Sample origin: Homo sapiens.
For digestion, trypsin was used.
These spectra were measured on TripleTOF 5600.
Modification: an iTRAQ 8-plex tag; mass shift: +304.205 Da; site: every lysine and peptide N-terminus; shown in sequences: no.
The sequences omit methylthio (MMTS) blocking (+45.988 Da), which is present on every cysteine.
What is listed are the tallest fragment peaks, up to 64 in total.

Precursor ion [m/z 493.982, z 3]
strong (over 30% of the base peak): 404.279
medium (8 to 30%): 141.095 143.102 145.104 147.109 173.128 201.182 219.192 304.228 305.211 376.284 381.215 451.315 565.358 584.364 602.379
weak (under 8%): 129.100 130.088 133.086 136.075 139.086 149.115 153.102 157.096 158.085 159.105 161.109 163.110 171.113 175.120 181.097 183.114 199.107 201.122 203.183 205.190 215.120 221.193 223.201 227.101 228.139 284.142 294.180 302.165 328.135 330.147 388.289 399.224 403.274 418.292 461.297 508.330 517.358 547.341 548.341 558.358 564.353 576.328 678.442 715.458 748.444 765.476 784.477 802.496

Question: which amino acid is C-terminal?
K, lysine.

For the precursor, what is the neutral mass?
The neutral mass is 1478.924 Da, from (m/z − 1.00728) × 3.

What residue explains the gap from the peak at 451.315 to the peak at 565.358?
The interval measures 114.043 and matches asparagine (N), residue mass 114.043.

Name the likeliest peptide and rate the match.
VPTISINK (almost certain)

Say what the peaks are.
PT-CO internal at 171.113, IS-CO internal at 173.128, PT-H2O internal at 181.097, IS-H2O internal at 183.114, PT internal at 199.107, IS internal at 201.122, cleaved tag at 305.211, a1 at 376.284, PTIS internal at 399.224, b1 at 404.279, y1 at 451.315, y2 at 565.358, b3-H2O at 584.364, b3 at 602.379, y3 at 678.442, b4 at 715.458, y4-NH3 at 748.444, y4 at 765.476, b5-H2O at 784.477, b5 at 802.496

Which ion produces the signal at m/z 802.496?
That peak, m/z 802.496, is b5: the first 5 residues (VPTIS), charge 1+.

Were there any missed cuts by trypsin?
Zero missed sites.

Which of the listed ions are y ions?
y1, y2, y3 and y4.

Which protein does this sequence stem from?
Adenylyl cyclase-associated protein 1 (CAP1, Q01518), residues 405 to 412; number of other genes with the same peptide: 1.